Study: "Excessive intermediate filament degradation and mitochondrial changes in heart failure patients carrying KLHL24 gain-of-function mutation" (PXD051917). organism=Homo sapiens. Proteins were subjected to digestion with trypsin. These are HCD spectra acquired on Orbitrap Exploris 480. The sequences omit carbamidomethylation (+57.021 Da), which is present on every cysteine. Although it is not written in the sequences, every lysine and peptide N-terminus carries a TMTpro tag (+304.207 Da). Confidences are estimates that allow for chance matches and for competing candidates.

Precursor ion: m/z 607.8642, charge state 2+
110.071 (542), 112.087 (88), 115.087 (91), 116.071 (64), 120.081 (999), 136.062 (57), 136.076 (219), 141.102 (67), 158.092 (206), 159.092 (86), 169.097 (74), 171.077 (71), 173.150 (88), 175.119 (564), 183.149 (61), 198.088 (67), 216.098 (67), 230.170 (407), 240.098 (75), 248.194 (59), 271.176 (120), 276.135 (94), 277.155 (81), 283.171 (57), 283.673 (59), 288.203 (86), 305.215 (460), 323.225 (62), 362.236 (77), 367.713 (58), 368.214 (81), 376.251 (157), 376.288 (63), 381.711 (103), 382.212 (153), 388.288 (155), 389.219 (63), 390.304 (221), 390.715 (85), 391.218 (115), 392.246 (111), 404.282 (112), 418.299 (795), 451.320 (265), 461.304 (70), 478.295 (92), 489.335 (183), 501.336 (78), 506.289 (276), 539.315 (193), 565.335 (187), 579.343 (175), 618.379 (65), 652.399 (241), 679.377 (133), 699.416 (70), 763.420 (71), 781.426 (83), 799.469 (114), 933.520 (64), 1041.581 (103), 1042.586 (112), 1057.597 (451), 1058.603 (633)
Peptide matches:
1. AYLFQLR: 98%
Calculated monoisotopic mass: 1213.7144 Da
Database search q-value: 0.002
Protein: Etoposide-induced protein 2.4 homolog (EI24, O14681)
Protein positions: 286-292
Organism: Homo sapiens
Observed mass: 1213.714 Da
What each peak is:
112.087 → imm R-NH3
120.081 → imm F
136.076 → imm Y
158.092 → y(1)-NH3+
175.119 → y(1)+
271.176 → y(2)-NH3+
288.203 → y(2)+
305.215 → intact tag
376.251 → b(1)+
389.219 → LFQ internal
539.315 → b(2)+
652.399 → b(3)+
799.469 → b(4)+